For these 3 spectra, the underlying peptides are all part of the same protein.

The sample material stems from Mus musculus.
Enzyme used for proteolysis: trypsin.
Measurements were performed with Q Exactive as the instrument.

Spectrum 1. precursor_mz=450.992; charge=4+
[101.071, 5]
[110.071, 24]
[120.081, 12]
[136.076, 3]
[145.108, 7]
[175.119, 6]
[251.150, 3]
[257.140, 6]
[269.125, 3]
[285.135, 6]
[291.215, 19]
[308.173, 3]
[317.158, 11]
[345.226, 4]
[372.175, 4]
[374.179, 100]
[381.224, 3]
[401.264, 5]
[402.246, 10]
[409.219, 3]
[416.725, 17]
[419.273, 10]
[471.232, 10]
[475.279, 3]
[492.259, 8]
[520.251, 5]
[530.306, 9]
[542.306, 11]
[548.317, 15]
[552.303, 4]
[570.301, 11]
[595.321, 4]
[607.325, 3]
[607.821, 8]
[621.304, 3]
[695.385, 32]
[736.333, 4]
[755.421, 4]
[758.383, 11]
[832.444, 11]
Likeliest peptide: (itraq4)-GDGPVQGTIHFEQK(itraq4)
Confidence in the match: firm
Ion assignments:
291.215,y1
419.273,y2
548.317,y3
695.385,y4
832.444,y5
416.725,y5^2
552.303,y8^2
317.158,b2
374.179,b3
471.232,b4
570.301,b5
401.264,y2-18
402.246,y2-17
530.306,y3-18
607.325,y9-18^2
607.821,y9-17^2
542.306,a5
251.150,internal IH
257.140,internal HF-28
285.135,internal HF
409.219,internal GTIH
101.071,immonium Q
110.071,immonium H
120.081,immonium F
145.108,cleaved tag

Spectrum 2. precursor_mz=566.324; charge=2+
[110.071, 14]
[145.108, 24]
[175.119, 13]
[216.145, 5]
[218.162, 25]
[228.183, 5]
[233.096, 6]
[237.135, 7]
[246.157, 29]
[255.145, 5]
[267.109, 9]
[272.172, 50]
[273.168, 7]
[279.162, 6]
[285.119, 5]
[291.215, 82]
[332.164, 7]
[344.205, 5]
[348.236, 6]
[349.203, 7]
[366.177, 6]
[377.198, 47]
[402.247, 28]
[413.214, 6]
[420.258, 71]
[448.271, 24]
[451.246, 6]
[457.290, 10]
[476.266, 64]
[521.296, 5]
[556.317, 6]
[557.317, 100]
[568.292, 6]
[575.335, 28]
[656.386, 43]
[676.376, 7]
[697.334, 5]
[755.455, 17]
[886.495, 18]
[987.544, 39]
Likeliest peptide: (itraq4)-TMVVHEK(itraq4)
Confidence in the match: firm
Ion assignments:
291.215,y1
420.258,y2
557.317,y3
656.386,y4
755.455,y5
886.495,y6
246.157,b1
377.198,b2
476.266,b3
575.335,b4
402.247,y2-18
218.162,a1
349.203,a2
448.271,a3
237.135,internal VH
267.109,internal HE
366.177,internal VHE
110.071,immonium H
145.108,cleaved tag

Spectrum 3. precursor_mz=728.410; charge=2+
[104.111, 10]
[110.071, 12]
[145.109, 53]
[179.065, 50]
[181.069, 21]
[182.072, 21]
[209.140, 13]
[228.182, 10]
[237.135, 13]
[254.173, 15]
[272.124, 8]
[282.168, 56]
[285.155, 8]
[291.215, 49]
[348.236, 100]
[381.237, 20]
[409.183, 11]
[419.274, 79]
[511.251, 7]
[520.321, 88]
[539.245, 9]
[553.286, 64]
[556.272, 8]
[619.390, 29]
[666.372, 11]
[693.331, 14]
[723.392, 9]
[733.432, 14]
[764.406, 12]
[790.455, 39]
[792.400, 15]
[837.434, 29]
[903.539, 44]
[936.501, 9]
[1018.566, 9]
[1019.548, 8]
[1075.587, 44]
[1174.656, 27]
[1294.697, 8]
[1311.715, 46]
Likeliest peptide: (itraq4)-HVGDLGNVTAGK(itraq4)
Confidence in the match: firm
Ion assignments:
291.215,y1
348.236,y2
419.274,y3
520.321,y4
619.390,y5
733.432,y6
790.455,y7
903.539,y8
1018.566,y9
1075.587,y10
1174.656,y11
282.168,b1
381.237,b2
553.286,b4
666.372,b5
723.392,b6
837.434,b7
936.501,b8
1019.548,b9-18
254.173,a1
272.124,internal VGD
285.155,internal LGN
110.071,immonium H
145.109,cleaved tag

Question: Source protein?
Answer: Superoxide dismutase [Cu-Zn] (Sod1, P08228).

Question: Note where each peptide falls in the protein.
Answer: GDGPVQGTIHFEQK (11-24), HVGDLGNVTAGK (81-92), TMVVHEK (117-123).

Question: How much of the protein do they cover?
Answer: They account for 33 of the protein's 154 residues (21%).